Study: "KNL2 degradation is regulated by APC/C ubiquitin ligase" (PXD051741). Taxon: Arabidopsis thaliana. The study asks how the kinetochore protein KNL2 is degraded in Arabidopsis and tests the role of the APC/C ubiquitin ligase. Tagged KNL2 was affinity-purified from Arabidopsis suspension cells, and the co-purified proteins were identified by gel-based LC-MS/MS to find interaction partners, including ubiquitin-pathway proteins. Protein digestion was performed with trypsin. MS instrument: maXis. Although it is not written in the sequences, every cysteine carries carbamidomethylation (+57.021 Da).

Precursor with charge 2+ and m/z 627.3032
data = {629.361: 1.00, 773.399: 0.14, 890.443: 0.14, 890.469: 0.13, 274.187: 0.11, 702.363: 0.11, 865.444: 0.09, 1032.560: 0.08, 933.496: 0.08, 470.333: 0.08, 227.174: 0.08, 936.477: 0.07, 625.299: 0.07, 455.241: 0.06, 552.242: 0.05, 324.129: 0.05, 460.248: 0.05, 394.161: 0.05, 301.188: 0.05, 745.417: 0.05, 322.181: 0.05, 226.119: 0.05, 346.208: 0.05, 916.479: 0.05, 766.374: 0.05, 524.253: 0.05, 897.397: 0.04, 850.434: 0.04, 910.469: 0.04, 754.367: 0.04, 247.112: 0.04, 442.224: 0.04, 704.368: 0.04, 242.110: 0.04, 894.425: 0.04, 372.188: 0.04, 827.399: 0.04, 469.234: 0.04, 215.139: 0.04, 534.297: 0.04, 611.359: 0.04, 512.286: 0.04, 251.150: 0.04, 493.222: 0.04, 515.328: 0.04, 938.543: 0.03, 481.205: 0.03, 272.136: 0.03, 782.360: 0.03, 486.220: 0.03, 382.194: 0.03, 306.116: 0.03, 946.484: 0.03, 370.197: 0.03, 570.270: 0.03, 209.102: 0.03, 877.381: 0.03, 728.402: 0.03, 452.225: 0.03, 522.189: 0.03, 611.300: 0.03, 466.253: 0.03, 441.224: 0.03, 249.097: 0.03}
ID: DDLHAHLYNR (0.80); or another sequence or form (0.20)
Fragment matches:
272.136 → y2-NH3
452.225 → y3
481.205 → b4
512.286 → y8 2+
552.242 → b5
702.363 → y5
773.399 → y6
910.469 → y7